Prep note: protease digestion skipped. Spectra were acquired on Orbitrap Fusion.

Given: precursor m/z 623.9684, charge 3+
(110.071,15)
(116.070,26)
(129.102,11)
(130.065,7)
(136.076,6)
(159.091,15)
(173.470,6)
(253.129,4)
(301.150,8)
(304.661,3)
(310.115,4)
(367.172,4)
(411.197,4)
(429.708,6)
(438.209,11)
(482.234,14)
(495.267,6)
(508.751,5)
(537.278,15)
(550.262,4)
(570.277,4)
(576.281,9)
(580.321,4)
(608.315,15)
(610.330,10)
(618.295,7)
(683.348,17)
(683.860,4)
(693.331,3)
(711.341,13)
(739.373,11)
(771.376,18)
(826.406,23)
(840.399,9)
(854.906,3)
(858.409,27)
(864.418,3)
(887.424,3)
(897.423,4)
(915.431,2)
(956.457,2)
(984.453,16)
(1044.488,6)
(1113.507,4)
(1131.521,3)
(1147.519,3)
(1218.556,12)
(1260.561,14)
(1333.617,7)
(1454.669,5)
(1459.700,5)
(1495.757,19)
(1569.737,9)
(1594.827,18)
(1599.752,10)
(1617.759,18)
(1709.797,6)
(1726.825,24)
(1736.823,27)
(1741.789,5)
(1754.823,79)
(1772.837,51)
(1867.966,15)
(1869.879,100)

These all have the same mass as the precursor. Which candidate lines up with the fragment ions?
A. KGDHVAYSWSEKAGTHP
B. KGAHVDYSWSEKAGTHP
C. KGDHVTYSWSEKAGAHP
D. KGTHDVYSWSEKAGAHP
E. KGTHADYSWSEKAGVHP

Answer: A
Matched b and y ions by option: 25 for A, 20 for B, 11 for C, 6 for D and 6 for E.

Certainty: 99%
Marked peaks: imm H 110.071, y1 116.070, imm Y 136.076, imm W 159.091, y2 253.129, b3 301.150, b6^2 304.661, internal-GDH 310.115, internal-AGTH 367.172, y4 411.197, b8^2 429.708, b4 438.209, y5 482.234, b5 537.278, y10^2 550.262, a6 580.321, b6 608.315, y6 610.330, parent-NH3^3 618.295, y7 739.373, b7 771.376, y8 826.406, b8-H2O 840.399, b8 858.409, b9 1044.488, b10-H2O 1113.507, b10 1131.521, b11 1260.561, y12 1333.617, b13 1459.700, y14 1569.737, b15-H2O 1599.752, b15 1617.759, a16 1726.825, b16-H2O 1736.823, y16 1741.789, b16 1754.823, parent 1869.879